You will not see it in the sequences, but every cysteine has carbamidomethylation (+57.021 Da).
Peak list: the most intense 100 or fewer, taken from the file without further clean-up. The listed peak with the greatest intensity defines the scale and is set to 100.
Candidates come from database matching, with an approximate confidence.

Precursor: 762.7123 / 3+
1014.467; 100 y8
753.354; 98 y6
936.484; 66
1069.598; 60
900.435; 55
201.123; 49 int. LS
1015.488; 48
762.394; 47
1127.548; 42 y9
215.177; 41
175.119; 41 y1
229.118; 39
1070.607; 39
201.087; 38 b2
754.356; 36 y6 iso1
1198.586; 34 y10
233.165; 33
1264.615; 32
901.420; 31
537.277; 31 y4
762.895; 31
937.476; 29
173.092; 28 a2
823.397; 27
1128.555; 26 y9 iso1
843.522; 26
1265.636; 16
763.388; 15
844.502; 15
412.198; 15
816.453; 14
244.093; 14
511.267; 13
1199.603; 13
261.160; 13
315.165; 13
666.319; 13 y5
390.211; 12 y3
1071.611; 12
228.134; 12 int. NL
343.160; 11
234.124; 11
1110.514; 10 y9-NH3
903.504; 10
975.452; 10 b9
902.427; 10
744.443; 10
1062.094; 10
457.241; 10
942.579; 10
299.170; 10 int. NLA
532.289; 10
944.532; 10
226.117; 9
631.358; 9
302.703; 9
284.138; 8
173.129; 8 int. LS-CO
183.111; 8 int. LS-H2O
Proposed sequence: AELSAFNQNLAINFSEFSQR
Estimated probability: 99%
Mods: none
Calculated monoisotopic mass: 2285.1077 Da
Backbone bonds with an ion: 10 of 19
Measured neutral mass: 2285.115 Da
Order not shown by the fragments: A1-E2, L3-N9, N13-F14, S18-Q19

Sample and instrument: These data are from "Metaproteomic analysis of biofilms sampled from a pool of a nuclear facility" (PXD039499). Sample conditions: organism: biofilm bacterial community (Sphingomonas, Caulobacter, Acidovorax); material: biofilm scraped from pool wall; setting: storage pool for radioactive materials in a nuclear facility. Proteins were proteolysed with trypsin. Instrument of acquisition: Q Exactive HF.